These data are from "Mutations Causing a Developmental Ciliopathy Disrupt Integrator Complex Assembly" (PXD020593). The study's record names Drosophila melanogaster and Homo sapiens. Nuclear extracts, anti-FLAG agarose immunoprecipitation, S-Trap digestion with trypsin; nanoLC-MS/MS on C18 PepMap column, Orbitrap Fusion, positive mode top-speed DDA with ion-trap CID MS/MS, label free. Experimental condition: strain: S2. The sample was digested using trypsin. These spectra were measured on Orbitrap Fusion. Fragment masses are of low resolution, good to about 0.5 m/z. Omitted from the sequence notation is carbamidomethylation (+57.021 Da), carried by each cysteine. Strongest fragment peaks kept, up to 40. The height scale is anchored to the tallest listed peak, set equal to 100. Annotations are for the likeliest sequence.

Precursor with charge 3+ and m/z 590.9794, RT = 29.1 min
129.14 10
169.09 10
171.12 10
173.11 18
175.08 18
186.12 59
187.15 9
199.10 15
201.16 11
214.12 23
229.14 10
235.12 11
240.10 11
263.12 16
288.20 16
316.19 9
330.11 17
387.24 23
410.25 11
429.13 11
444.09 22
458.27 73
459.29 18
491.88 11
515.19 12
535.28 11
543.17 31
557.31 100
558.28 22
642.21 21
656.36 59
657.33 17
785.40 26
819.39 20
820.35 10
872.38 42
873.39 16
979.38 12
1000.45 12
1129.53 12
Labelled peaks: 175.08 y(1) | 186.12 a(2) | 214.12 b(2) | 288.20 y(2) | 387.24 y(3) | 444.09 b(4) | 458.27 y(4) | 459.29 y(4) 13C | 491.88 y(9)-H2O(2+) | 515.19 a(5) | 543.17 b(5) | 557.31 y(5) | 642.21 b(6) | 656.36 y(6) | 785.40 y(7) | 872.38 y(8) | 873.39 y(8) 13C | 1000.45 y(9) | 1129.53 y(10)
Proposed peptide: NVDDVVEQSEVVAVLR, probability 99%
Modified residues: none
Molecular formula: C75H127N21O28
Error: +0.2 ppm
Intensity explained: 69%
Cleavages seen: 13 of 15
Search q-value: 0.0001
Protein match: Replication factor C subunit 2 (Rfc37, Q9VX15)
Protein positions: 40-55
Protein's organism: Drosophila melanogaster